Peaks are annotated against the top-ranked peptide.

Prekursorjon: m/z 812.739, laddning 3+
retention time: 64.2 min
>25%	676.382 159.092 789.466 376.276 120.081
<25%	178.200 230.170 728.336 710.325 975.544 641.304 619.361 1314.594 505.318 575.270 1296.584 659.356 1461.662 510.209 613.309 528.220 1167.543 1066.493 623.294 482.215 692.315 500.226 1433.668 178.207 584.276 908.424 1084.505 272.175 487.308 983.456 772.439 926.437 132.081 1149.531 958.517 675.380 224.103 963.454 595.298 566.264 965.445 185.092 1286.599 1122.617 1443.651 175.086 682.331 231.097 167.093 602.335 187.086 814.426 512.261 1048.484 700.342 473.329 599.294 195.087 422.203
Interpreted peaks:
376.276  y1 +K(tmt)
505.318  y2 +E
619.361  y3 +N
676.382  y4 +G
789.466  y5 +L
975.544  y6 +W
1122.617  y7 +F
528.220  b5
641.304  b6 +L
728.336  b7 +S
926.437  b9 +PT
983.456  b10 +G
1084.505  b11 +T
1314.594  b13 +TE
1461.662  b14 +F
487.308  y2-H2O
602.335  y3-NH3
659.356  y4-NH3
772.439  y5-NH3
958.517  y6-NH3
510.209  b5-H2O
623.294  b6-H2O
710.325  b7-H2O
908.424  b9-H2O
965.445  b10-H2O
1066.493  b11-H2O
1167.543  b12-H2O
584.276  b12-H2O++
1296.584  b13-H2O
1443.651  b14-H2O
500.226  a5
613.309  a6
700.342  a7
1286.599  a13
1433.668  a14
167.093  int GH-CO
185.092  int SP
195.087  int GH
231.097  int TE
120.081  immonium F
159.092  immonium W
230.170  intact tag
Candidate sequences: {"EGFGHLSPTGTTEFWLGNEK(tmt)": "99%"}
Modifications: a TMT 6/10/11-plex tag on K20
Formula: C108[13C]4H163N26[15N]O34
Monoisotopic mass: 2435.1960 Da
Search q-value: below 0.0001

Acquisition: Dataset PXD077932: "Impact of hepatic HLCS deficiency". Sample organism: Mus musculus. Digestion: trypsin. These are HCD spectra acquired on Orbitrap Fusion Lumos.